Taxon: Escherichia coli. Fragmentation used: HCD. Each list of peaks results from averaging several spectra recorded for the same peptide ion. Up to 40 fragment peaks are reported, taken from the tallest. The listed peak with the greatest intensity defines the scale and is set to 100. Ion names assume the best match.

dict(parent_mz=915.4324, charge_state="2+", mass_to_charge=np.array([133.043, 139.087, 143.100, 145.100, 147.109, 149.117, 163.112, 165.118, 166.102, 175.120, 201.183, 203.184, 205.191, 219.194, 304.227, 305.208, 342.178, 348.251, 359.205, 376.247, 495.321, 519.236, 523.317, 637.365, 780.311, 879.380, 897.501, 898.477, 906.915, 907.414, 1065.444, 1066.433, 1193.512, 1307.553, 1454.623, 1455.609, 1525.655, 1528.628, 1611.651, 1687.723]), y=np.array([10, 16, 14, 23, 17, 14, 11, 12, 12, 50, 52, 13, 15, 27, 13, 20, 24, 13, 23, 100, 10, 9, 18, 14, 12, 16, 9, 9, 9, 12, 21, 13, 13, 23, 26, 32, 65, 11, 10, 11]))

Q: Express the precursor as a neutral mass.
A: (m/z − 1.00728) × 2 = 1828.850 Da.

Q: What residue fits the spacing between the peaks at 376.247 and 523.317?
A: Gap 147.070: phenylalanine (F), residue mass 147.068.

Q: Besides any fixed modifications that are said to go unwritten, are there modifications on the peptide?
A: Yes - an iTRAQ 8-plex tag on the N-terminus, carbamidomethylation on C8 and carbamidomethylation on C10.

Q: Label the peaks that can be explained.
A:
175.120 y(1)
359.205 y(3)
519.236 y(4)
780.311 y(6)
879.380 y(7)
1065.444 y(9)
1193.512 y(10)
1307.553 y(11)
1454.623 y(12)
376.247 b(1)
523.317 b(2)
637.365 b(3)
342.178 y(3)-NH3
348.251 a(1)
495.321 a(2)
906.915 parent-NH3^2
133.043 C(cam) immonium
305.208 tag ion
907.414 parent-NH3^2+i
1066.433 y(9)+i
1455.609 y(12)+i

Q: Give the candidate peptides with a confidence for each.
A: [iTRAQ8plex]-AFNQGEVC[Carbamidomethyl]TC[Carbamidomethyl]PSR (99%)

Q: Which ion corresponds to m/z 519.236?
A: The ion y(4) accounts for m/z 519.236: the last 4 residues (CPSR), charge 1+.